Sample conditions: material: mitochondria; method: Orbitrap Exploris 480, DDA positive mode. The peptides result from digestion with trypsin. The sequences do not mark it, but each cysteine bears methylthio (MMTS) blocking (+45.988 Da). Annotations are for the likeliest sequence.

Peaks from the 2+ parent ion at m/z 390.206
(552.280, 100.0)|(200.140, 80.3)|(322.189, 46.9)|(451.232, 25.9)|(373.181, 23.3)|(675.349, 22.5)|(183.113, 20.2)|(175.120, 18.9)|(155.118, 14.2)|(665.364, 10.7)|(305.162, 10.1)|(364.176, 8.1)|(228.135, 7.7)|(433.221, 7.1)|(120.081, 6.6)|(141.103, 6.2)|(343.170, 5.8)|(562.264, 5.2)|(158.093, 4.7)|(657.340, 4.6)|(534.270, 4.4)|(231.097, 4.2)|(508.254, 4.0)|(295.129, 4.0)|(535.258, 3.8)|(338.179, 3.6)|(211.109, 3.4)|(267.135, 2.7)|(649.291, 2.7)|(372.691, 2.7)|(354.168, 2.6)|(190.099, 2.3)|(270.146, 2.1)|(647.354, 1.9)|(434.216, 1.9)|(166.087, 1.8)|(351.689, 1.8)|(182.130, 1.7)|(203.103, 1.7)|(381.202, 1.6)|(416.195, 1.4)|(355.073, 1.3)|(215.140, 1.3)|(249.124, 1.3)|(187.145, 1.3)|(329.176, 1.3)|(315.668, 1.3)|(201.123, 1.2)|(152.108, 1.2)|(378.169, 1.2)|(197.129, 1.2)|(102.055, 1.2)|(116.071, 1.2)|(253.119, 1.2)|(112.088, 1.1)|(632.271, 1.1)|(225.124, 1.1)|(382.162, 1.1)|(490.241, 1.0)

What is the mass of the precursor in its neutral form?
That works out to 778.397 Da: (m/z − 1.00728) × 2.

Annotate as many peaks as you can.
175.120 [y1], 322.189 [y2], 451.232 [y3], 329.176 [b4], 158.093 [y1-NH3], 305.162 [y2-NH3], 433.221 [y3-H2O], 381.202 [parent-H2O++], 102.055 [Imm-E], 112.088 [Imm-R-NH3], 120.081 [Imm-F]

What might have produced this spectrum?
AGSLEFR, probability 90%

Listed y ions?
y1, y2 and y3.

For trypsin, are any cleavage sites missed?
No missed sites.

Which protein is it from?
Respiration factor (RSF2, A6ZQ83), residues 301 to 307.